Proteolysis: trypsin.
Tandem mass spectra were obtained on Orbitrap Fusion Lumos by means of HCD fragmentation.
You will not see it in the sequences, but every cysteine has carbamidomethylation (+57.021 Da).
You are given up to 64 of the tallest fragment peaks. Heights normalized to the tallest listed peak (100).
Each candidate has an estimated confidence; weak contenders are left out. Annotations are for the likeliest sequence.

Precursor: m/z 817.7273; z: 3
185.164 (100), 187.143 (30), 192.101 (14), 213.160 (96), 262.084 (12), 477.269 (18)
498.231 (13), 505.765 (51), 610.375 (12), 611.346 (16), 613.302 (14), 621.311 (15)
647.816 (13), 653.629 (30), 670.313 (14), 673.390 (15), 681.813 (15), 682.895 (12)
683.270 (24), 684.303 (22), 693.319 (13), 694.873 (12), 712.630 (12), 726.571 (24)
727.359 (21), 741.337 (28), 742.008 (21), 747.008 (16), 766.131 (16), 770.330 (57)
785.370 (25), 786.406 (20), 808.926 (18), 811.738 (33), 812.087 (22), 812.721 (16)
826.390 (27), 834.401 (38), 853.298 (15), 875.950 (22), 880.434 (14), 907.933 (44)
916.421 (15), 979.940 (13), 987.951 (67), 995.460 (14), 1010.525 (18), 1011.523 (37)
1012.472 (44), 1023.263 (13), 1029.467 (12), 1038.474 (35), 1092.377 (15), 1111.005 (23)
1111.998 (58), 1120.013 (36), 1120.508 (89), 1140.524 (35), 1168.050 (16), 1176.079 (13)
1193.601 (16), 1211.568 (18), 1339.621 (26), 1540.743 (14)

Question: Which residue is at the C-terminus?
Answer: Arginine, symbol R.

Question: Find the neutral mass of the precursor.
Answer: It is 2450.160 Da, since (m/z − 1.00728) × 3 gives that value.

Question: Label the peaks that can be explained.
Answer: 770.330 is y6; 1012.472 is y7 +K(gg); 1140.524 is y8 +Q; 1211.568 is y9 +A; 1339.621 is y10 +Q; 670.313 is y10^2; 834.401 is y13^2 +QSI; 907.933 is y14^2 +F; 987.951 is y15^2 +C; 1038.474 is y16^2 +T; 1120.013 is y17^2 +Y; 747.008 is y17^3; 213.160 is b2 +VL; 477.269 is b4 +YT; 1029.467 is y16-H2O^2; 1111.005 is y17-H2O^2; 185.164 is a2; 262.084 is TC internal; 1120.508 is y17^2 13C

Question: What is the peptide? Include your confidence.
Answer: VLYTCFQSIQAQK(gg)SSEYER
Conf.: secure